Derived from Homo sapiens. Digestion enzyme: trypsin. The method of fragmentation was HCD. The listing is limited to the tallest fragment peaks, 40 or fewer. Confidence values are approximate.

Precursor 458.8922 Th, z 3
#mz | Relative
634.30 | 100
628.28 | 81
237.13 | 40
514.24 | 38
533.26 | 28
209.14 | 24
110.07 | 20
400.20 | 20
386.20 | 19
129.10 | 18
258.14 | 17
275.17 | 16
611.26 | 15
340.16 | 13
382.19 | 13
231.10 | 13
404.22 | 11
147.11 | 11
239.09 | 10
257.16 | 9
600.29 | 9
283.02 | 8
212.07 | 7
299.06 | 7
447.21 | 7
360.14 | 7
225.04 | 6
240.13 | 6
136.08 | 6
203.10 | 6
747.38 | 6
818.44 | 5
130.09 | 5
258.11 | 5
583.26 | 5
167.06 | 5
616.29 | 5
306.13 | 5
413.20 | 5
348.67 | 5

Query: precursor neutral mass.
The value is 1373.655 Da, the product of (m/z − 1.00728) and 3.

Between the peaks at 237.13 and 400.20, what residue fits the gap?
That is a gap of 163.07, so it matches tyrosine (Y) (residue mass 163.06).

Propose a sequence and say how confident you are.
1. HVYNNLTEEQK 99%

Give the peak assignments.
- 147.11: y1 +K
- 275.17: y2 +Q
- 404.22: y3 +E
- 533.26: y4 +E
- 634.30: y5 +T
- 747.38: y6 +L
- 237.13: b2 +HV
- 400.20: b3 +Y
- 514.24: b4 +N
- 628.28: b5 +N
- 129.10: y1-H2O
- 130.09: y1-NH3
- 257.16: y2-H2O
- 258.14: y2-NH3
- 386.20: y3-H2O
- 616.29: y5-H2O
- 382.19: b3-H2O
- 611.26: b5-NH3
- 306.13: b5-NH3 2+
- 413.20: b7-NH3 2+
- 209.14: a2
- 600.29: a5
- 203.10: int TE-CO
- 231.10: int TE
- 258.11: int EQ
- 360.14: int TEE
- 110.07: imm. H
- 136.08: imm. Y

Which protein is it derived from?
CXADR-like membrane protein (CLMP, Q9H6B4), residues 70 to 80.

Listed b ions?
b2, b3, b4 and b5.

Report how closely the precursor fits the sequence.
Error -2.0 ppm vs. calculated m/z 458.8931.

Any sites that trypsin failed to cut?
No, none.